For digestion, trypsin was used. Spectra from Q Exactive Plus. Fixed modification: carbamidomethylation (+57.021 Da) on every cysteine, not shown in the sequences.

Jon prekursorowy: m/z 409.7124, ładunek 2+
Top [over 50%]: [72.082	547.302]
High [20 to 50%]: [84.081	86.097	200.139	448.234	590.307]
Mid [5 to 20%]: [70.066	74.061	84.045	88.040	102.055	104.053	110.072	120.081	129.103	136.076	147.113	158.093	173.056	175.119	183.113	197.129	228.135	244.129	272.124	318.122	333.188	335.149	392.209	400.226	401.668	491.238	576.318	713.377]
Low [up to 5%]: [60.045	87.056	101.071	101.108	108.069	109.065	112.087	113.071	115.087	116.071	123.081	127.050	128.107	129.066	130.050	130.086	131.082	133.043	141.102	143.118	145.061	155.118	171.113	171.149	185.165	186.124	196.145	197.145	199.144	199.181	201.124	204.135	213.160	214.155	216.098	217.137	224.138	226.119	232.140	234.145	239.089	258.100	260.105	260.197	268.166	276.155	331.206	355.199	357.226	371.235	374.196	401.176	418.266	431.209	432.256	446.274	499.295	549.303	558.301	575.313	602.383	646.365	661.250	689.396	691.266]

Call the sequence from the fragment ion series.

A neutral mass of 817.410 Da follows from the precursor at m/z 409.7124 with charge 2+.

We read the y series from the C-terminus, starting from water plus a proton (19.018):
y1 175.119: +156.101 = R
y2 335.149: +160.030 = C(+57.02)
y3 448.234: +113.085 = L/I
y4 547.302: +99.068 = V
y5 646.365: +99.063 = V
From the final y ion to the full peptide (MH+): 172.05 = a mass that would fit D + G

We read the b series from the N-terminus, starting from a proton (1.007):
b2 173.056: +172.049 = a mass that would fit D + G
b3 272.124: +99.068 = V

These steps get as far as [172.049 Da]VVLCR, leaving the gaps open. I and L are not distinguished.

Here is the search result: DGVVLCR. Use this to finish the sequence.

DG weighs 172.048, for the gap of 172.049.
Calculated mass 817.412 Da; observed 817.410 Da.

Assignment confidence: firm
Fragment annotation: 175.119 y1, 335.149 y2, 448.234 y3, 547.302 y4, 646.365 y5, 173.056 b2, 272.124 b3, 158.093 y1-NH3, 318.122 y2-NH3, 431.209 y3-NH3, 88.040 a1, 145.061 a2, 244.129 a3, 171.149 int. VV-CO, 185.165 int. VL-CO, 199.144 int. VV, 213.160 int. VL, 72.082 imm(V), 86.097 imm(L/I), 112.087 imm(R-NH3), 133.043 imm(C(cam))